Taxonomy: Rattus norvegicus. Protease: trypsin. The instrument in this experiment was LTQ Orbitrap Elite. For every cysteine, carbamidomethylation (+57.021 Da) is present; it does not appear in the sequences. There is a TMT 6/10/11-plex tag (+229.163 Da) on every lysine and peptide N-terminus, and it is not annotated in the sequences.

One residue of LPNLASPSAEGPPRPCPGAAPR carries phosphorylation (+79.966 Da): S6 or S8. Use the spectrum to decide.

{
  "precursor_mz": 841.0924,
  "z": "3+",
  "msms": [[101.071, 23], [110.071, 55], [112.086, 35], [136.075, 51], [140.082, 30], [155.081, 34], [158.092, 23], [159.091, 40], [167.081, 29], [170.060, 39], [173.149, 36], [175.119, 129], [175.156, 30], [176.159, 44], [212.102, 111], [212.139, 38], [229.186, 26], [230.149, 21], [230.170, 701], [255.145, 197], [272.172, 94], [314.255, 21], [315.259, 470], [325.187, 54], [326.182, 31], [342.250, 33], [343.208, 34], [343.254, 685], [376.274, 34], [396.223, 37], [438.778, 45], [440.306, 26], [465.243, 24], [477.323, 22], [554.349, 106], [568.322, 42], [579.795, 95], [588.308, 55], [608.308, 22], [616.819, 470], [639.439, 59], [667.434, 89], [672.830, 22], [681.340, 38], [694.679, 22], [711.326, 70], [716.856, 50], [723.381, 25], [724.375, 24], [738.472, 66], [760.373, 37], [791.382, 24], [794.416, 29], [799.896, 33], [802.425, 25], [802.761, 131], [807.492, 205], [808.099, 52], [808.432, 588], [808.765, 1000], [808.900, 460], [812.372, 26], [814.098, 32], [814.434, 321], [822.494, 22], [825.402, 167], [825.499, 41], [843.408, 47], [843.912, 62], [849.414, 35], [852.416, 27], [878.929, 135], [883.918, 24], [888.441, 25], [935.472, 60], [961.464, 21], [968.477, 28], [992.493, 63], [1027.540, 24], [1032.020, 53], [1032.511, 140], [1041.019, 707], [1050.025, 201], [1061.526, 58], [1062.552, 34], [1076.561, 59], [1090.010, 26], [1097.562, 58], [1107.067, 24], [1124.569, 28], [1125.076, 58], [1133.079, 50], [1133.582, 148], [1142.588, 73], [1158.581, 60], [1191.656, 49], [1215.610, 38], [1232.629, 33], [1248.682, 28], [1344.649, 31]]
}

The modified residue is S6: LPNLAS[Phospho]PSAEGPPRPCPGAAPR. The modification must be on S6, not on S8, to fit y15^2+ at 760.373 and y16^2+ at 808.900.

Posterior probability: 98%
Peaks accounted for: 175.119 = y1, 272.172 = y2, 343.208 = y3, 568.322 = y6, 825.402 = y8, 588.308 = y11^2+, 1232.629 = y12, 616.819 = y12^2+, 681.340 = y13^2+, 716.856 = y14^2+, 760.373 = y15^2+, 808.900 = y16^2+, 1090.010 = y21^2+, 343.254 = b1, 440.306 = b2, 554.349 = b3, 667.434 = b4, 738.472 = b5, 158.092 = y1-NH3, 255.145 = y2-NH3, 326.182 = y3-NH3, 711.326 = y7-NH3, 1061.526 = y10-NH3, 1158.581 = y11-NH3, 579.795 = y11-NH3^2+, 1215.610 = y12-NH3, 608.308 = y12-NH3^2+, 1344.649 = y13-NH3, 672.830 = y13-NH3^2+, 799.896 = y16-H2O^2+, 843.408 = y17-H3PO4^2+, 878.929 = y18-H3PO4^2+, 935.472 = y19-H3PO4^2+, 992.493 = y20-H3PO4^2+, 1041.019 = y21-H3PO4^2+, 807.492 = b6-H3PO4, 888.441 = b6-NH3, 1142.588 = b9-H2O, 1191.656 = b10-H3PO4, 1248.682 = b11-H3PO4, 968.477 = b16-H2O^2+, 1076.561 = b20-H3PO4^2+, 1125.076 = b21-H3PO4^2+, 315.259 = a1, 639.439 = a4, 808.432 = precursor-H3PO4^3+, 155.081 = int GP, 212.102 = int PN, 325.187 = int PNL, 396.223 = int PNLA, 112.086 = immonium R-NH3, 230.170 = intact tag, 808.765 = precursor-H3PO4^3+ M+1, 843.912 = y17-H3PO4^2+ M+1